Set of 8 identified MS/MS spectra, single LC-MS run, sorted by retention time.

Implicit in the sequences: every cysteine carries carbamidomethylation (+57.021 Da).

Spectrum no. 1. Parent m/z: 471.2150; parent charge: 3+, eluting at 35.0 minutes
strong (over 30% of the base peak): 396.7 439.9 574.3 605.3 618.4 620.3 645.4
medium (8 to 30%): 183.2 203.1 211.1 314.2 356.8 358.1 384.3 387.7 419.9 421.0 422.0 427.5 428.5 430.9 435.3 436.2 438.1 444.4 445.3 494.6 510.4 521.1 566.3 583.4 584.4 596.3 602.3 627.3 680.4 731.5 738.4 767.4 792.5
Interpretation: DSGSSSVFAESPGGK
Chance of being right: 0.99
Not ruled out: n/a
Neutral mass: 1410.623 Da
Order taken from the database: D1-S2, G3-S6, P12-K15
Annotated peaks: {"203.1": "b2", "358.1": "y4", "384.3": "b8++", "396.7": "y8++", "419.9": "b9++", "445.3": "y5", "521.1": "b6", "574.3": "y6", "620.3": "b7", "645.4": "y7", "767.4": "b8", "792.5": "y8"}

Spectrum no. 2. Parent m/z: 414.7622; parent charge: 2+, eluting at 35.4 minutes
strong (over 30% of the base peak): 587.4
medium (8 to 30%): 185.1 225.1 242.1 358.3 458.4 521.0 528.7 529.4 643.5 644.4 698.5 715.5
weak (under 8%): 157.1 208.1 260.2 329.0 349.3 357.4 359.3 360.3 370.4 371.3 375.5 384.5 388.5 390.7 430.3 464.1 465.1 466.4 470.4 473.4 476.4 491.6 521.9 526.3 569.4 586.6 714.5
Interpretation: LQEVVLK
Chance of being right: 0.99
Not ruled out: n/a
Neutral mass: 827.510 Da
Order taken from the database: L6-K7
Annotated peaks: {"225.1": "b2-NH3", "242.1": "b2", "260.2": "y2", "358.3": "y6++", "359.3": "y3", "371.3": "b3", "458.4": "y4", "470.4": "b4", "587.4": "y5", "698.5": "y6-NH3", "715.5": "y6"}

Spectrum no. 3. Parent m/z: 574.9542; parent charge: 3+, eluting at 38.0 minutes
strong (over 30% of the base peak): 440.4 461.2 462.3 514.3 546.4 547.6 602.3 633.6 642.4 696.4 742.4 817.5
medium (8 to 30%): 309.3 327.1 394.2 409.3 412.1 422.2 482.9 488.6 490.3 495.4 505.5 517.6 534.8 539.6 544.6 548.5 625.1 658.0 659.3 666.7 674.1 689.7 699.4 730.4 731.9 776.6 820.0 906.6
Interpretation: [-17.0265]-QQSLQQPLSQNQQGR
Chance of being right: 0.99
Not ruled out: n/a
Neutral mass: 1721.841 Da
Order taken from the database: Q1-Q2, P7-L8, N11-R15
Annotated peaks: {"327.1": "b3", "409.3": "y7++", "422.2": "b4-H2O", "440.4": "b4", "514.3": "y9++", "602.3": "y5", "642.4": "y11++", "696.4": "b6", "699.4": "y12++", "730.4": "y6", "742.4": "y13++", "817.5": "y7", "906.6": "b8"}

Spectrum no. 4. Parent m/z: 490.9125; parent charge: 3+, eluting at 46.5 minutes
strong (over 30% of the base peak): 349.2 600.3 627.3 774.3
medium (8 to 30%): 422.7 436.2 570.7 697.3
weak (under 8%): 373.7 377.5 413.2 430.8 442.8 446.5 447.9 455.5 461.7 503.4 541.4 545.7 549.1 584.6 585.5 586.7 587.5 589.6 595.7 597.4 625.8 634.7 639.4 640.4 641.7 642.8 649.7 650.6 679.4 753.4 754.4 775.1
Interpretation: KGYYDFPPVEAGK
Chance of being right: 0.99
Not ruled out: n/a
Neutral mass: 1469.716 Da
Order taken from the database: K1-D5, P8-K13
Annotated peaks: {"349.2": "b3 or y7++", "422.7": "y8++", "436.2": "b7++", "600.3": "y6", "627.3": "b5", "697.3": "y7", "774.3": "b6", "775.1": "b6 M+1"}

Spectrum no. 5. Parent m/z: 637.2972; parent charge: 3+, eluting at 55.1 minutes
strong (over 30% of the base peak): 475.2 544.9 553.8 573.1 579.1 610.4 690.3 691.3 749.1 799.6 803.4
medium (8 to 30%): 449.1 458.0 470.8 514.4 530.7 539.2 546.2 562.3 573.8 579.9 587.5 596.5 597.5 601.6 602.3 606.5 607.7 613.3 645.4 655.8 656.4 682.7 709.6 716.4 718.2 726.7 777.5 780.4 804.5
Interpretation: ENLDALGSCYAAVAPCAK
Chance of being right: 0.90
Not ruled out: n/a
Neutral mass: 1908.870 Da
Order taken from the database: E1-L3, D4-L6, G7-Y10, P15-K18
Annotated peaks: {"475.2": "y4", "546.2": "y5", "562.3": "b10++", "645.4": "y6", "656.4": "b6", "682.7": "b13++", "716.4": "y7", "718.2": "b14++", "777.5": "y15++"}

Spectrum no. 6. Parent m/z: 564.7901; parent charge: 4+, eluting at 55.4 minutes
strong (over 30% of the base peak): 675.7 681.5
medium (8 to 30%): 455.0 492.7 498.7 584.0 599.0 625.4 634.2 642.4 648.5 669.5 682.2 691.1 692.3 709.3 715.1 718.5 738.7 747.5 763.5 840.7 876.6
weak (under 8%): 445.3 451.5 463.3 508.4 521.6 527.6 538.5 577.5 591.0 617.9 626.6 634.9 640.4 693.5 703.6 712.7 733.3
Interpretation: LTVLNSMHSHFILADNGTTGK
Chance of being right: 0.99
Not ruled out: n/a
Neutral mass: 2255.131 Da
Order taken from the database: L1-I12, A14-D15, G17-K21
Annotated peaks: {"445.3": "y5-H2O", "463.3": "y5", "577.5": "y6", "599.0": "b16+++", "675.7": "y19-H2O+++", "691.1": "b12++", "738.7": "b13-H2O++", "747.5": "b13++", "763.5": "y8", "840.7": "b15++", "876.6": "y9"}

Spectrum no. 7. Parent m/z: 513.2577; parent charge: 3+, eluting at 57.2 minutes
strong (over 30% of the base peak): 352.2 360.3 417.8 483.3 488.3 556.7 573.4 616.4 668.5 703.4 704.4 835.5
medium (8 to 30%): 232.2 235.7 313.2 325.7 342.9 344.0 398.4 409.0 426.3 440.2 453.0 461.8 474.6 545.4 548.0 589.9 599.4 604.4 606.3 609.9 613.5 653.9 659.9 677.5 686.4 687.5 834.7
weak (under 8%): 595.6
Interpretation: LAQLFMMSQQQGR
Chance of being right: 0.99
Not ruled out: n/a
Neutral mass: 1536.751 Da
Order taken from the database: L1-A2, G12-R13
Annotated peaks: {"232.2": "y2", "313.2": "b3", "352.2": "y6++", "360.3": "y3", "417.8": "y7++", "426.3": "b4", "453.0": "b8-H2O++", "461.8": "b8++", "483.3": "y8++", "488.3": "y4", "545.4": "a5", "556.7": "y9++", "573.4": "b5", "589.9": "b10++", "604.4": "y10-H2O++", "613.5": "y10++", "616.4": "y5", "653.9": "b11++", "677.5": "y11++", "686.4": "b6-H2O or y6-NH3", "703.4": "y6", "704.4": "b6", "835.5": "b7"}

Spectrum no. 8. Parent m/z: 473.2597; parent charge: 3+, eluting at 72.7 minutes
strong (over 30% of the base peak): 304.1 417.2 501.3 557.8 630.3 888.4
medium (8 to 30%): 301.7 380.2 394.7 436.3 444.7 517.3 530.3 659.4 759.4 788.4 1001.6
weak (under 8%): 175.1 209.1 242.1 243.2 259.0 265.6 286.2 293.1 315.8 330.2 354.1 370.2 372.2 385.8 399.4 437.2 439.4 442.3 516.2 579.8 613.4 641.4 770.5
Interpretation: LQQFIEELLER
Chance of being right: 0.99
Not ruled out: n/a
Neutral mass: 1416.757 Da
Order taken from the database: L1-Q2
Annotated peaks: {"175.1": "y1", "209.1": "y3++", "242.1": "b2", "265.6": "y4++", "286.2": "y2-H2O", "304.1": "y2", "315.8": "b5++", "330.2": "y5++", "370.2": "b3", "380.2": "b6++", "385.8": "y6-H2O++", "394.7": "y6++", "417.2": "y3", "442.3": "y7-H2O++", "444.7": "b7++", "501.3": "b8++", "517.3": "b4", "530.3": "y4", "557.8": "b9++", "579.8": "y9-H2O++", "630.3": "b5", "641.4": "y5-H2O", "659.4": "y5", "759.4": "b6", "788.4": "y6", "888.4": "b7", "1001.6": "b8"}

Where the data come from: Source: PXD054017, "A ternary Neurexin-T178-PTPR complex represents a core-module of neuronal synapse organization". The study covers Mus musculus and Rattus norvegicus. Sample details: material: brain membrane fraction; treatment: affinity purification with anti-NRX1A; method: Orbitrap Elite, CID top10. The protease used was trypsin. The spectra were recorded with CID fragmentation. Fragment m/z values are accurate only to about 0.5.